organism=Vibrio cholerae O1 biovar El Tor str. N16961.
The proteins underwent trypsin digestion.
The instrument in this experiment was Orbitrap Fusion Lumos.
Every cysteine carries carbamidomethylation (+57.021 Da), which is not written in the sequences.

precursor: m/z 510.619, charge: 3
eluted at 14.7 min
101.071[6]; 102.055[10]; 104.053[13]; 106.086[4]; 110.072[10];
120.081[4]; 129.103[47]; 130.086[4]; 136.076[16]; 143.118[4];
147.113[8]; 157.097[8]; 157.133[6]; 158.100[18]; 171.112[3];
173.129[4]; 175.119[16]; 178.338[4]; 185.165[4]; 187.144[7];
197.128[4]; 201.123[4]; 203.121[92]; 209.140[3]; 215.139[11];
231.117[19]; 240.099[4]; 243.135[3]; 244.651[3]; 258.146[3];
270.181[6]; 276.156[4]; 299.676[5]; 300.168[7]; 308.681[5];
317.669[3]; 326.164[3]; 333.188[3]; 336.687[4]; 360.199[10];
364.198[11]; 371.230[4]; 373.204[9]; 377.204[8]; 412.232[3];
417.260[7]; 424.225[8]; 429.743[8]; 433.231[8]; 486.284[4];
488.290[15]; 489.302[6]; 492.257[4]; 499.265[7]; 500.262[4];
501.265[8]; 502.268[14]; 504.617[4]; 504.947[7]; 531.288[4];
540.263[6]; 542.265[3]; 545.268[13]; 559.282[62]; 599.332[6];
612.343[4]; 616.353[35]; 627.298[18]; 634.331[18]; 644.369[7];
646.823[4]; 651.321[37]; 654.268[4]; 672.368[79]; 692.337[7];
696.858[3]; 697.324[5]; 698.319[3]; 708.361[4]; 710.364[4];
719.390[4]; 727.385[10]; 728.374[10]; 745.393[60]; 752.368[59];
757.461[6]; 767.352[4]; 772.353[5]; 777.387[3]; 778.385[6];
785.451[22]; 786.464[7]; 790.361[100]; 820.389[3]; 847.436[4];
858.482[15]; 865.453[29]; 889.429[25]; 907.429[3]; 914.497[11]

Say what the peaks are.
101.071 (imm. Q), 102.055 (imm. E), 175.119 (y1), 244.651 (y4++), 300.168 (y5-NH3++), 308.681 (y5++), 336.687 (b6++), 364.198 (y6-H2O++), 373.204 (y6++), 412.232 (b4-H2O), 417.260 (y3), 429.743 (y7++), 486.284 (y8++), 488.290 (y4), 504.617 (precursor-H2O+++), 504.947 (precursor-NH3+++), 531.288 (a5), 542.265 (b5-NH3), 559.282 (b5), 599.332 (y5-NH3), 616.353 (y5), 644.369 (a6), 672.368 (b6), 727.385 (y6-H2O), 728.374 (y6-NH3), 745.393 (y6), 757.461 (a7), 785.451 (b7), 858.482 (y7), 914.497 (b8)

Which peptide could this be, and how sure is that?
RTATELIEQANKR
Estimated confidence: near certain, 99%
Probably mixed in: GVLTYQGQR (2+, m/z 511.27): 157.097 (b2), 270.181 (b3), 360.199 (y3), 371.230 (b4), 651.321 (y5), 752.368 (y6), 847.436 (b8), 865.453 (y7)